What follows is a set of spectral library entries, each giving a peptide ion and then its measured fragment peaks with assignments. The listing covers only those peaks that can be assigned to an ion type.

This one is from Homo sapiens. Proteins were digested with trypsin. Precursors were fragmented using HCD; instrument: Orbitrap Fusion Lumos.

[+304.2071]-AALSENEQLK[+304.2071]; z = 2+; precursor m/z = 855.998
305.214=42 "intact tag"
376.252=71 "b1"
447.289=57 "b2"
451.320=100 "y1"
560.371=30 "b3"
564.404=35 "y2"
647.405=93 "b4"
692.463=36 "y3"
776.449=20 "b5"
846.990=21 "precursor-18^2"
847.492=25 "precursor-17^2"
935.552=22 "y5"
1019.531=41 "b7"
1147.592=59 "b8"
1151.620=24 "y7"
1260.675=41 "b9"
1335.750=22 "y9"
Reliability: 0.99

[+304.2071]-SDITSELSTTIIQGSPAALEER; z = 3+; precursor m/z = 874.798
175.119=14 "y1"
185.092=9 "internal-SP"
304.161=17 "y2"
507.274=13 "b2"
546.288=8 "y4"
620.358=23 "b3"
721.405=33 "b4"
785.415=48 "y7"
790.427=14 "b5-18"
808.437=16 "b5"
872.447=25 "y8"
929.468=99 "y9"
937.480=100 "b6"
1039.517=9 "y10-18"
1040.506=16 "y10-17"
1050.564=38 "b7"
1057.527=57 "y10"
1119.585=8 "b8-18"
1137.595=16 "b8"
1170.611=70 "y11"
1283.695=22 "y12"
1321.681=16 "b10-18"
1384.743=11 "y13"
1385.745=11 "y13+i"
Reliability: 0.99

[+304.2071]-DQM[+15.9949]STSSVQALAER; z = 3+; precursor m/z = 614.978
175.119=23 "y1"
304.162=8 "y2"
335.188=9 "y6-18^2"
375.199=27 "y3"
420.242=33 "b1"
488.283=25 "y4"
548.301=100 "b2"
559.320=52 "y5"
631.338=12 "b3-64"
669.368=8 "y6-18"
670.352=17 "y6-17"
687.378=88 "y6"
695.336=38 "b3"
764.357=12 "b4-18"
782.368=14 "b4"
786.447=35 "y7"
873.478=51 "y8"
883.415=8 "b5"
960.510=84 "y9"
1039.469=17 "b7-18"
1061.557=23 "y10"
1148.589=17 "y11"
Reliability: 0.99

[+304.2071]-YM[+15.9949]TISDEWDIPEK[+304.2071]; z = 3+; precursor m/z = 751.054
159.092=25 "immonium W"
245.077=5 "internal-DE"
302.114=8 "internal-WD"
332.109=7 "internal-SDE"
339.212=32 "y3^2"
451.320=33 "y1"
468.278=9 "b1"
580.363=23 "y2"
615.313=9 "b2"
677.415=100 "y3"
698.350=6 "b3-18"
716.361=20 "b3"
765.447=6 "b4-64"
801.450=6 "a4"
829.445=23 "b4"
852.478=7 "b5-64"
916.477=8 "b5"
967.505=6 "b6-64"
1031.503=12 "b6"
1096.547=6 "b7-64"
1160.544=20 "b7"
1397.652=9 "b9-64"
1398.655=11 "b9-64+i"
1461.649=11 "b9"
1462.653=14 "b9+i"
Reliability: 0.99

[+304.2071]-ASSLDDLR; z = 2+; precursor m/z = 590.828
175.119=16 "y1"
271.177=5 "y2-17"
288.203=100 "y2"
376.252=8 "b1"
403.230=13 "y3"
550.317=5 "b3"
581.823=5 "precursor-18^2"
778.427=9 "b5"
805.404=4 "y7"
893.454=49 "b6"
Reliability: 0.99